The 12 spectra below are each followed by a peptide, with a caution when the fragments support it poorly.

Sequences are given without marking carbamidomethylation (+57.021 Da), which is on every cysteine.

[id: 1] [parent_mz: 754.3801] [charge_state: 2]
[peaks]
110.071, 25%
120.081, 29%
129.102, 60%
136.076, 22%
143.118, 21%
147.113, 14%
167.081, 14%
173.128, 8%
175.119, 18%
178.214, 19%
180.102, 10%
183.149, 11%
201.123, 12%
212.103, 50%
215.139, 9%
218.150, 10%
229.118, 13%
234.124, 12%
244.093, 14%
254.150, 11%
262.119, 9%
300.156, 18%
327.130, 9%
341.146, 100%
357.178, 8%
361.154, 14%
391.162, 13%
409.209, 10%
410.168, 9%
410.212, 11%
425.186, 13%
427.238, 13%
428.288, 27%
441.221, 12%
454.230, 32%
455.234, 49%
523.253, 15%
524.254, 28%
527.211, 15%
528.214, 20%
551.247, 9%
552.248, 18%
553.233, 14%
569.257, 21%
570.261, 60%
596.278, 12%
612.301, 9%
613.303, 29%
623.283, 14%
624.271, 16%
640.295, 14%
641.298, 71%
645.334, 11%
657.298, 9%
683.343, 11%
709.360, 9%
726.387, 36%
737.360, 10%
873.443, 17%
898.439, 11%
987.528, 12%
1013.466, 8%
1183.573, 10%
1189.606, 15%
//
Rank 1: no reliable match

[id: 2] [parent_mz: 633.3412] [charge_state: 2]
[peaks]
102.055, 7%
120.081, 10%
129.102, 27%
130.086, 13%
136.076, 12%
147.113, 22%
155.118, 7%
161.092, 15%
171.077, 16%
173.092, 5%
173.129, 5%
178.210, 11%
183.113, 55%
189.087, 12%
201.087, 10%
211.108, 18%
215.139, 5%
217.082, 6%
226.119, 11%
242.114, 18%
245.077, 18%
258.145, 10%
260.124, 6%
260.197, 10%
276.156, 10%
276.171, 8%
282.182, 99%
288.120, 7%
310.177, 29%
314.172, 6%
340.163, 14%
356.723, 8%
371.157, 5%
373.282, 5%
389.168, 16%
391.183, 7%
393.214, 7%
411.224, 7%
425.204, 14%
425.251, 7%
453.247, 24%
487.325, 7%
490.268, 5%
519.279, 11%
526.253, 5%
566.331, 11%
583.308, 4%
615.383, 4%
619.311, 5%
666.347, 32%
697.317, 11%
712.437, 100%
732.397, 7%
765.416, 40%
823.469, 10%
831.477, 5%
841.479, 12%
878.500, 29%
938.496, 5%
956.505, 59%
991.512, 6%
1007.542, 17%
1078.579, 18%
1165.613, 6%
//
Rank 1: no peptide assigned

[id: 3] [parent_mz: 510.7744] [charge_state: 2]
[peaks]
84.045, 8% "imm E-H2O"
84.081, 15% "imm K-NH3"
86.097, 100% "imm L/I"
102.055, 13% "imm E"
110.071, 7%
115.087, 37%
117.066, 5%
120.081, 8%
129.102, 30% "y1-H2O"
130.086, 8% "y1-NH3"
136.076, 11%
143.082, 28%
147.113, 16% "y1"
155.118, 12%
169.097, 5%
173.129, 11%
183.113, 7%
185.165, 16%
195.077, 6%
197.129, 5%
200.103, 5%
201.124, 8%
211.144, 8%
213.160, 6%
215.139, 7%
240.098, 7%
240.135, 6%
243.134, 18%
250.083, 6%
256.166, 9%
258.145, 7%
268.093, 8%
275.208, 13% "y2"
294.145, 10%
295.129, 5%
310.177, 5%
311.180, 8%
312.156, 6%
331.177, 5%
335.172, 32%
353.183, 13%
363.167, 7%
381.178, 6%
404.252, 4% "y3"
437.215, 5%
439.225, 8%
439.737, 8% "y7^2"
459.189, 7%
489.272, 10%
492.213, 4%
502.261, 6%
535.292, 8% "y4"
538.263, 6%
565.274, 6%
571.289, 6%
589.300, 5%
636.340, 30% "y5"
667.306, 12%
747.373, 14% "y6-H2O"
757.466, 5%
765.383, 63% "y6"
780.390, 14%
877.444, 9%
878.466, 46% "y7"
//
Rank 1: (+42.01)-VIETMEKK at M+1, highly likely

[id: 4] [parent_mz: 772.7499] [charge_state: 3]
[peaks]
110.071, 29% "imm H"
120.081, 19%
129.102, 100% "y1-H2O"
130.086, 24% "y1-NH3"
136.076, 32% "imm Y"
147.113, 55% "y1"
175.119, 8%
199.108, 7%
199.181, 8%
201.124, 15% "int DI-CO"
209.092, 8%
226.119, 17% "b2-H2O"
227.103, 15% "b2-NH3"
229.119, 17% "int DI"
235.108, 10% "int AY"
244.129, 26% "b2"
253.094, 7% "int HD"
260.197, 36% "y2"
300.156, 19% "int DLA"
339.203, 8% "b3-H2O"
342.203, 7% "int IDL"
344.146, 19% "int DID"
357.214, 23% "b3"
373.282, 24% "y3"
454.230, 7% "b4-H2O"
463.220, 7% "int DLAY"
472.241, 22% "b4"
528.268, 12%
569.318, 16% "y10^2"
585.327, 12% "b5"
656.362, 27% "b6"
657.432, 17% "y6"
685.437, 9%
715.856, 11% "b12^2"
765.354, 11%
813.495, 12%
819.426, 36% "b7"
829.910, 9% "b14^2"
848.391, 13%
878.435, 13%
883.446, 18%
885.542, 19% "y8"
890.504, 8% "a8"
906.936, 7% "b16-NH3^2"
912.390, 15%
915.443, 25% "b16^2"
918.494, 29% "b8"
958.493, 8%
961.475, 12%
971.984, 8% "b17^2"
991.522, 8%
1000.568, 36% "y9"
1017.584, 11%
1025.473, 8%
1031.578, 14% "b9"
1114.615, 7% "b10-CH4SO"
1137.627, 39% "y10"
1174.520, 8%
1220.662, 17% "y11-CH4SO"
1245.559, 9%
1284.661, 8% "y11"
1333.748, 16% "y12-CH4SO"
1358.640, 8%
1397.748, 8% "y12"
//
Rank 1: KDIDLAYVLM(+15.99)HDLDNGILIK at M+1, almost certain

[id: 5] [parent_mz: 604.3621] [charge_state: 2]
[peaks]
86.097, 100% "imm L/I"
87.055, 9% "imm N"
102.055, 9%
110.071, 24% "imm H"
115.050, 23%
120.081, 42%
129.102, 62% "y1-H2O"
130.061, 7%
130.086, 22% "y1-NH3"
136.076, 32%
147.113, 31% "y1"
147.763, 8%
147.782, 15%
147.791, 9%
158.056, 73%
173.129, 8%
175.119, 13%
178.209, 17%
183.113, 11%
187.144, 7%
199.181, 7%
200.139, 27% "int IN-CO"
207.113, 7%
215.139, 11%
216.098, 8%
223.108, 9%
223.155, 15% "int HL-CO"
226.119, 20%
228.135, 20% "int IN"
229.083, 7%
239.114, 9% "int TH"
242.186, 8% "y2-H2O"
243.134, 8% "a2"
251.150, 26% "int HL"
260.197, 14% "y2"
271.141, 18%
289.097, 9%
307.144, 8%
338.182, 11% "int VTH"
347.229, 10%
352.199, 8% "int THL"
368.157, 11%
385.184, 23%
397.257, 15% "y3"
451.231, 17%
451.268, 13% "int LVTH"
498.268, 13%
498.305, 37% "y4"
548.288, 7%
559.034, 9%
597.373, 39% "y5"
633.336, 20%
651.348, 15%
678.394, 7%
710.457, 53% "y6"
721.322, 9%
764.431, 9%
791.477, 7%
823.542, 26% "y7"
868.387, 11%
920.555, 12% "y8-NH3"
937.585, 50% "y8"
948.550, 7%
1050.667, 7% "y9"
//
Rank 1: (+42.01)-N(+0.98)INLLVTHLK, highly likely

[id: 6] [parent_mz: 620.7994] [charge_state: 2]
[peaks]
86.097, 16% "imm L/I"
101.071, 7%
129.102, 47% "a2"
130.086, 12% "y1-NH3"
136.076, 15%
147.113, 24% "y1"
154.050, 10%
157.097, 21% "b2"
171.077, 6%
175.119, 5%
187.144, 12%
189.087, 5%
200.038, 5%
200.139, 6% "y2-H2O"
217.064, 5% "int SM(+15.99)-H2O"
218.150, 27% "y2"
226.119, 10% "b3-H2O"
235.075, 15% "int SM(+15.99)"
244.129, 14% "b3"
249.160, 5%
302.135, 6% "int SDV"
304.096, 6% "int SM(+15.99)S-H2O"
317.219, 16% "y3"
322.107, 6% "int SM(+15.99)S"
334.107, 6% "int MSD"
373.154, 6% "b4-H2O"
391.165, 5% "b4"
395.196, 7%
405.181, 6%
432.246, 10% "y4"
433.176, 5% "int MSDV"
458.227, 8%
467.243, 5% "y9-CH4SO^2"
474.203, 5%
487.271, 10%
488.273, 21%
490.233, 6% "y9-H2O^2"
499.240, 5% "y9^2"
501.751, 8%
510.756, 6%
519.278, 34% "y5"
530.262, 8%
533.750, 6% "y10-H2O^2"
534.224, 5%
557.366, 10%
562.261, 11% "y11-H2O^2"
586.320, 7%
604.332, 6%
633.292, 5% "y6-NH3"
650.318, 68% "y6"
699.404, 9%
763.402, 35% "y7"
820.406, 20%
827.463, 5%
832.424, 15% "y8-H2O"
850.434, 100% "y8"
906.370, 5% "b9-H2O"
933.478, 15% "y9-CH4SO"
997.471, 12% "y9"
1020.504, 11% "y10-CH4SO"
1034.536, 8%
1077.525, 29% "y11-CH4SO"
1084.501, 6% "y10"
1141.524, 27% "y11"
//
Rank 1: VGSM(+15.99)SLMSDVAK, almost certain

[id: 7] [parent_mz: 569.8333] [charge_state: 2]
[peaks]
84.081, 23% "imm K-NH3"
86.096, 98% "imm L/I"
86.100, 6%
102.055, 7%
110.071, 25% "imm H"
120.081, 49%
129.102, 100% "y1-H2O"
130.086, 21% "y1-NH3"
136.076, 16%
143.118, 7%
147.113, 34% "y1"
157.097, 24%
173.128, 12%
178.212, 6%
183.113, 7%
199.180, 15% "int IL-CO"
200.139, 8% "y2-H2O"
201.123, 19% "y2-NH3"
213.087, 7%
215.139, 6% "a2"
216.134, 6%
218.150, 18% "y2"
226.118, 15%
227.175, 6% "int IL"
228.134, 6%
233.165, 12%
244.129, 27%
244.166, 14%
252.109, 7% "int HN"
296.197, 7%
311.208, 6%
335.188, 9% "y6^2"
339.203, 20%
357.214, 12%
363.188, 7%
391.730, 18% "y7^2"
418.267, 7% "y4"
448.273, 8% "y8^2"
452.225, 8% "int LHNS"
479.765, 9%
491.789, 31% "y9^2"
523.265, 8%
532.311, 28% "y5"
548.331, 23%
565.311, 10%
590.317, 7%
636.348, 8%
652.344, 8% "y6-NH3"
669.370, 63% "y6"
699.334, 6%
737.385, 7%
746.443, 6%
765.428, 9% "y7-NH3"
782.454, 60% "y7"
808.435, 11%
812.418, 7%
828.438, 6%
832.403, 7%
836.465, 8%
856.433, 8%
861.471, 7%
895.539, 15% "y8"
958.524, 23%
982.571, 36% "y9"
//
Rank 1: (+42.01)-ISILHNSLAK at M+1, highly likely

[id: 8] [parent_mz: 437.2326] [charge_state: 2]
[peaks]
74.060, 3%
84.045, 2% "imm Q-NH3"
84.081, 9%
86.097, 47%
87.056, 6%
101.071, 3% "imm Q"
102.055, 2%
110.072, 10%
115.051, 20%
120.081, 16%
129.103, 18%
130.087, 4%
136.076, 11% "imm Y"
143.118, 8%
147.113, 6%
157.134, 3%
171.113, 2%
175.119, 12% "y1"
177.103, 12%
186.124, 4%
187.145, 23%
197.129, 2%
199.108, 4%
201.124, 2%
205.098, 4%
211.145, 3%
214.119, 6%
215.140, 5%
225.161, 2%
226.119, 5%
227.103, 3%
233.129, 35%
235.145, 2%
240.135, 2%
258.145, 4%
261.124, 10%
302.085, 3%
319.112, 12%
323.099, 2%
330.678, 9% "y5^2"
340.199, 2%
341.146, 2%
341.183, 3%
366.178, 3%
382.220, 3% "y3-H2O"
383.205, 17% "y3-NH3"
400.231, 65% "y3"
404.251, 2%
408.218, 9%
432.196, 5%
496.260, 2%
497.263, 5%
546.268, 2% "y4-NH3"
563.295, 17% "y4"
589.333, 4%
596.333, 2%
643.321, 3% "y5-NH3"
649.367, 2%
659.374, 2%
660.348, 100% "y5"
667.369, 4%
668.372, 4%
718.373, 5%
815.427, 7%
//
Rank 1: (+42.01)-AVPYPQR at M+1, highly likely

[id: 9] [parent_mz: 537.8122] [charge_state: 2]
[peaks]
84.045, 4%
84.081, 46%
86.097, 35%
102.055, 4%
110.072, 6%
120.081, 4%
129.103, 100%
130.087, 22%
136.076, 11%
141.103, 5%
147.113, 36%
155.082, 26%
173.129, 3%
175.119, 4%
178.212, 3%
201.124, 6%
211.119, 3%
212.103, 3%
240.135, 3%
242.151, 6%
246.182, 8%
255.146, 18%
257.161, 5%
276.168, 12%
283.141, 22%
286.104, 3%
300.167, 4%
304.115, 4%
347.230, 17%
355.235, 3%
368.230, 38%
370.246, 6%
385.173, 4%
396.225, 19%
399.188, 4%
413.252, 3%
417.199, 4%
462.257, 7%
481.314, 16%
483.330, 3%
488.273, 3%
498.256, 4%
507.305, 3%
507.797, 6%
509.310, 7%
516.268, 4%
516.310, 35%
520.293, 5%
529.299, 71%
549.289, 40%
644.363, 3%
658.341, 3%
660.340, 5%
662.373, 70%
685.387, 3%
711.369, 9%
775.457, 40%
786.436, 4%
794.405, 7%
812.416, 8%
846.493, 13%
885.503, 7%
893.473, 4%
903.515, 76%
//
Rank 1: not identified

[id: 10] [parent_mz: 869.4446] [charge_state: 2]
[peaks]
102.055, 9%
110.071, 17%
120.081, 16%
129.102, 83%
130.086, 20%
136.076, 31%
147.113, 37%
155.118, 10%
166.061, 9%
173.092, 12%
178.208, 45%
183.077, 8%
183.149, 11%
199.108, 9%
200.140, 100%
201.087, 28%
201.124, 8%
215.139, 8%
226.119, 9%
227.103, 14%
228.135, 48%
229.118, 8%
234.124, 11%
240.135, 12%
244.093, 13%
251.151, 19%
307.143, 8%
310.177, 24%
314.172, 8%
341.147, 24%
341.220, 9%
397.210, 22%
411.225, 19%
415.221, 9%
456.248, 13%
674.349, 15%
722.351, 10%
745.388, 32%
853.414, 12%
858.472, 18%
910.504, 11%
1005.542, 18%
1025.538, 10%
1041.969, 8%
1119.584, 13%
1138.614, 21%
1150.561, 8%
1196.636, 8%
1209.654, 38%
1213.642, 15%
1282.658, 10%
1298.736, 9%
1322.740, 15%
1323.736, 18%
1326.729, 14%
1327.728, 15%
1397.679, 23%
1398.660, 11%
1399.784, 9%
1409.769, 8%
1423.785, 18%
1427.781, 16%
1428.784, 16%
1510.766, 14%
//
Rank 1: no confident match

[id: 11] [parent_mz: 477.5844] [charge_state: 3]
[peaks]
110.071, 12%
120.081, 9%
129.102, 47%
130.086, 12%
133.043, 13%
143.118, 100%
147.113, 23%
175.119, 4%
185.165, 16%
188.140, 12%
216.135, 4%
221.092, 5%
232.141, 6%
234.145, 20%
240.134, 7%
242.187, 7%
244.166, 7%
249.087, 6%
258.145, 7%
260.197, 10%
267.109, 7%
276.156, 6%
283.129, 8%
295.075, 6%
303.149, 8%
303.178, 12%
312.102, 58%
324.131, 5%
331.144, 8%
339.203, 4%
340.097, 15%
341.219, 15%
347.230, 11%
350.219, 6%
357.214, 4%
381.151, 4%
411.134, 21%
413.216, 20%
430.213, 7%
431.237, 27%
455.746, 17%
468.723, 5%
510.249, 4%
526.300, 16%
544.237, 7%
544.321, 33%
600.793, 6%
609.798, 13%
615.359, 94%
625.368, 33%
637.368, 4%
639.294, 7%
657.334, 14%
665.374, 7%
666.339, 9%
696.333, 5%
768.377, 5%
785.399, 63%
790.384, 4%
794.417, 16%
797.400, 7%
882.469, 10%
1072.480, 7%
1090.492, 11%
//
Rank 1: no peptide assigned

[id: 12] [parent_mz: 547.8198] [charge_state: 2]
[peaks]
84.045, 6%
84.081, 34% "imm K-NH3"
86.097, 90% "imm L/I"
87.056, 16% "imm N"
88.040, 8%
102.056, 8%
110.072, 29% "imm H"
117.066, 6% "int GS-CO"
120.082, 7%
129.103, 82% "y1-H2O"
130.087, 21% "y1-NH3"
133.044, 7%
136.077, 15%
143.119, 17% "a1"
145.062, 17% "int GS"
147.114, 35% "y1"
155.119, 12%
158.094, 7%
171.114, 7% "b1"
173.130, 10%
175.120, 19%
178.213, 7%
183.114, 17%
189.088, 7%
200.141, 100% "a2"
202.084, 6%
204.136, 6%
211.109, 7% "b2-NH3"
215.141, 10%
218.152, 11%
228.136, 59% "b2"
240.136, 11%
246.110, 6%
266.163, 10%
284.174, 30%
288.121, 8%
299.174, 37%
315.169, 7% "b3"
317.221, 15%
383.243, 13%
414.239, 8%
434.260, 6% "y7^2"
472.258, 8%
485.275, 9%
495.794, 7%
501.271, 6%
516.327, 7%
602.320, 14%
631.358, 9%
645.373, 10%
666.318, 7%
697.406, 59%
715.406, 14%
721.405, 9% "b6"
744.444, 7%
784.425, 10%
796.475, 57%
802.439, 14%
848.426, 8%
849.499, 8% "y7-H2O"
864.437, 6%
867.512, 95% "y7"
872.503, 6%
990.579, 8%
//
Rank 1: (+42.01)-KGSIRHINK, highly likely

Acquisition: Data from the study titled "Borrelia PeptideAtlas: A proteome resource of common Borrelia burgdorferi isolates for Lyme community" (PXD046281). The origin of the sample is Borreliella burgdorferi.